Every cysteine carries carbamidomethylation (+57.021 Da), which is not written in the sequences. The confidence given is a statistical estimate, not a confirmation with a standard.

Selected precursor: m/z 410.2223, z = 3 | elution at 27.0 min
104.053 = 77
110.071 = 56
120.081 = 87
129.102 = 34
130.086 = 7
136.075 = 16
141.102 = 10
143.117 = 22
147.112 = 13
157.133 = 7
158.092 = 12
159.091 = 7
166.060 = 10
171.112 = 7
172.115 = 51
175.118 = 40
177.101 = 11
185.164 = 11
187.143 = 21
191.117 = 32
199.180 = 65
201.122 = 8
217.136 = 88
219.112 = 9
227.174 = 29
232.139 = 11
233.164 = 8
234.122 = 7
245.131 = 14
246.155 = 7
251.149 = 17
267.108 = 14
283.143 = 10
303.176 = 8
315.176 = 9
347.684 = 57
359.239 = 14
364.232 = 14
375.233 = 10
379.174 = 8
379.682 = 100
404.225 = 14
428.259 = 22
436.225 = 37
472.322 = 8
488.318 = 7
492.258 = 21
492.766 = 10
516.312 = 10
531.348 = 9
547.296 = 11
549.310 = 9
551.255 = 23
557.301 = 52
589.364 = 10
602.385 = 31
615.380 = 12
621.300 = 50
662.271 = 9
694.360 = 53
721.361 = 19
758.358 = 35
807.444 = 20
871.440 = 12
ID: MLIIHEIM[+15.9949]GR (99%)
Formula: C53H93N15O14S2; Error: -1.4 ppm; Intensity explained: 54%; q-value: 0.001; Precursor neutral mass: 1227.645 Da; Residues whose order the peaks leave open: none
Assignments:
104.053 = 77 <Imm-M>
110.071 = 56 <Imm-H>
120.081 = 87 <?>
129.102 = 34 <?>
130.086 = 7 <?>
136.075 = 16 <?>
141.102 = 10 <?>
143.117 = 22 <?>
147.112 = 13 <?>
157.133 = 7 <?>
158.092 = 12 <y1-NH3>
159.091 = 7 <?>
166.060 = 10 <?>
171.112 = 7 <?>
172.115 = 51 <?>
175.118 = 40 <y1>
177.101 = 11 <?>
185.164 = 11 <?>
187.143 = 21 <?>
191.117 = 32 <?>
199.180 = 65 <?>
201.122 = 8 <?>
217.136 = 88 <a2>
219.112 = 9 <?>
227.174 = 29 <?>
232.139 = 11 <y2>
233.164 = 8 <?>
234.122 = 7 <?>
245.131 = 14 <b2>
246.155 = 7 <?>
251.149 = 17 <?>
267.108 = 14 <?>
283.143 = 10 <?>
303.176 = 8 <?>
315.176 = 9 <y3-CH4SO>
347.684 = 57 <y6-CH4SO++>
359.239 = 14 <?>
364.232 = 14 <internal-IIH>
375.233 = 10 <?>
379.174 = 8 <y3>
379.682 = 100 <y6++>
404.225 = 14 <y7-CH4SO++>
428.259 = 22 <y4-CH4SO>
436.225 = 37 <y7++>
472.322 = 8 <?>
488.318 = 7 <?>
492.258 = 21 <y4>
492.766 = 10 <y8++>
516.312 = 10 <?>
531.348 = 9 <?>
547.296 = 11 <?>
549.310 = 9 <y9++>
551.255 = 23 <?>
557.301 = 52 <y5-CH4SO>
589.364 = 10 <?>
602.385 = 31 <?>
615.380 = 12 <?>
621.300 = 50 <y5>
662.271 = 9 <?>
694.360 = 53 <y6-CH4SO>
721.361 = 19 <?>
758.358 = 35 <y6>
807.444 = 20 <y7-CH4SO>
871.440 = 12 <y7>

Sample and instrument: Calculus prewashed and demineralised in EDTA or HCl; pellet extracted with GuHCl; soluble/insoluble fractions processed by 3 kDa ultrafiltration, acetone precipitation or SP3 beads; reduced, alkylated, trypsin digested, C18 zip-tip desalted; LC-MS/MS on Orbitrap Elite or Q Exactive. Sample details: organism: Homo sapiens; material: ancient dental calculus; protein fraction: insoluble (GuHCl). Enzymatic digestion was performed using trypsin.